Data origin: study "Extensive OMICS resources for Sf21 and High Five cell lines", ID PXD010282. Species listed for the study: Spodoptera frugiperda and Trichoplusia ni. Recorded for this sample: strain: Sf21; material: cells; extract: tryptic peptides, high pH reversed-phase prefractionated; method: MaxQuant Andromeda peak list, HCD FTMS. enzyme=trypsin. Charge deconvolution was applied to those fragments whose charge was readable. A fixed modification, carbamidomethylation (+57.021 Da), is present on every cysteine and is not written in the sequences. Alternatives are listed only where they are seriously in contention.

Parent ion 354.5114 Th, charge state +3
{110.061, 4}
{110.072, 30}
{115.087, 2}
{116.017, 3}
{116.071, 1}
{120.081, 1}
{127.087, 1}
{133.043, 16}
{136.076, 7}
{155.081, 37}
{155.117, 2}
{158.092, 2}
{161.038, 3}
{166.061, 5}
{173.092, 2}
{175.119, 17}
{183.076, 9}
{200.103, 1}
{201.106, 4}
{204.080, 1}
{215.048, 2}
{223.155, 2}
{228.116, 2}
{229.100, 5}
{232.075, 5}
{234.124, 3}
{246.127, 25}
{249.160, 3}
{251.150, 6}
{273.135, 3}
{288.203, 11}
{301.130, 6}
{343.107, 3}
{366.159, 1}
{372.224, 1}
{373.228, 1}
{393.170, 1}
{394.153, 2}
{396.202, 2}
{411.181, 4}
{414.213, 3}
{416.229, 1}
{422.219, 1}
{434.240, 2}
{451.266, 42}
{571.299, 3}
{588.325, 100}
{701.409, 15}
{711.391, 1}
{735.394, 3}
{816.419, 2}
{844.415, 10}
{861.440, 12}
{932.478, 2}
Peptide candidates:
1. EACIHYIR, 0.99
Chemical formula: C46H72N14O13S; Calculated mass: 1060.5124 Da; Cleavages seen: 7 of 7; Precursor neutral mass: 1060.512 Da
Fragment annotation:
175.119,y1+
288.203,y2+
451.266,y3+
588.325,y4+
701.409,y5+
861.440,y6+
932.478,y7+
158.092,y1-NH3+
434.240,y3-NH3+
571.299,y4-NH3+
844.415,y6-NH3+
183.076,b2-H2O+
343.107,b3-H2O+
173.092,a2+
204.080,int. AC-CO
223.155,int. IH-CO
232.075,int. AC
251.150,int. IH
273.135,int. HY-CO
301.130,int. HY
411.181,int. CIH
414.213,int. IHY
110.072,imm. H
133.043,imm. C(cam)
136.076,imm. Y